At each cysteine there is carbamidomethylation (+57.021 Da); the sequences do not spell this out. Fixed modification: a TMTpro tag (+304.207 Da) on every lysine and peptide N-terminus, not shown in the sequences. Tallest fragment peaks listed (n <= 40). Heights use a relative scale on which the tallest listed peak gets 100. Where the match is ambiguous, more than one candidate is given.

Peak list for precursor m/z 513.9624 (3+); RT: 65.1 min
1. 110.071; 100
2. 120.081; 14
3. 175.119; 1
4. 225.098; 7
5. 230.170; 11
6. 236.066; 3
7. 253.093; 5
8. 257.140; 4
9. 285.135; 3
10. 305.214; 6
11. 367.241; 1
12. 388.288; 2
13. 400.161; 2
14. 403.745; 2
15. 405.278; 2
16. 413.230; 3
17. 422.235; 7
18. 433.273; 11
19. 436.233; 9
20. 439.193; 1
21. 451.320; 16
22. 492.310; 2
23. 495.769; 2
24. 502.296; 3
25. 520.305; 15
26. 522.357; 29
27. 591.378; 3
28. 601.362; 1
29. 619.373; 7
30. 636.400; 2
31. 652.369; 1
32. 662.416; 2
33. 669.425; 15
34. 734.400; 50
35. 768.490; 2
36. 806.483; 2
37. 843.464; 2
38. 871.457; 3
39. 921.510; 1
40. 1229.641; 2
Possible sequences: {"QSVDHFAK": "very strong"}
Formula: C57[13C]14H112N14[15N]4O19; Bonds covered: 7 of 7; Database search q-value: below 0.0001; Taxon: Homo sapiens; Neutral mass: 1538.865 Da; Order not shown by the fragments: none
Peak labels: {"immonium H": 110.071, "immonium F": 120.081, "int(DH-CO)": 225.098, "int(DH)": 253.093, "int(HF-CO)": 257.140, "int(HF)": 285.135, "whole tag": 305.214, "int(DHF)": 400.161, "y4++": 403.745, "a1": 405.278, "b1": 433.273, "b5++": 436.233, "int(SVDH)": 439.193, "y1": 451.320, "a2": 492.310, "b2-H2O": 502.296, "b2": 520.305, "y2": 522.357, "a3": 591.378, "b3-H2O": 601.362, "b3": 619.373, "y3": 669.425, "b4": 734.400, "y4": 806.483, "a5": 843.464, "b5": 871.457, "y5": 921.510}

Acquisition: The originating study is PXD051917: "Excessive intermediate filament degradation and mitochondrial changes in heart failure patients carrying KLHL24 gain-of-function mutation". Taxon: Homo sapiens. Cleavage enzyme: trypsin. Precursors were fragmented using HCD; instrument: Orbitrap Exploris 480.